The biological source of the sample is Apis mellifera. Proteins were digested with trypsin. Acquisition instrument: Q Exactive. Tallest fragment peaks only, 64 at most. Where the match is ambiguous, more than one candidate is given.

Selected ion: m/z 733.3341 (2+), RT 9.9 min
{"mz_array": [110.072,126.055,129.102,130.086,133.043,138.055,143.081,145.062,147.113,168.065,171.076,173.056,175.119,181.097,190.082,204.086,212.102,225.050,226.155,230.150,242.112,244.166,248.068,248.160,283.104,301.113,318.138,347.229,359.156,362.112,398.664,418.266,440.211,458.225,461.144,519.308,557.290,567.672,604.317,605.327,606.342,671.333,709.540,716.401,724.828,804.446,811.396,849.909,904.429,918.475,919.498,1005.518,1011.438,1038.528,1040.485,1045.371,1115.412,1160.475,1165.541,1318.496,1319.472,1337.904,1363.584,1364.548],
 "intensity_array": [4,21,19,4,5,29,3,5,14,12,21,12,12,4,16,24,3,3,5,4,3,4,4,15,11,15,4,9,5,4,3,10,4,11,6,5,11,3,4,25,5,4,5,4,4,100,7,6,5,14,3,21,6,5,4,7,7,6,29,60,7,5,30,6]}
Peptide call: DGQC(cam)SNPTSTAVTK
Confidence: 99%
Modified residues: carbamidomethylation on C4; Molecular formula: C57H96N18O25S; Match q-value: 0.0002; Protein: Fibrillin-2 (LOC100577456, A0A7M7MRJ5); Protein positions: 666-679; Organism: Apis mellifera; Measured neutral mass: 1464.654 Da
Fragment ions:
147.113,y1
248.160,y2
347.229,y3
418.266,y4
519.308,y5
606.342,y6
804.446,y8
1005.518,y10
1165.541,y11
173.056,b2
301.113,b3
461.144,b4
129.102,y1-H2O
130.086,y1-NH3
230.150,y2-H2O
283.104,b3-H2O
145.062,a2
362.112,int. C(cam)SN
458.225,int. PTSTA
557.290,int. PTSTAV
133.043,Imm-C(cam)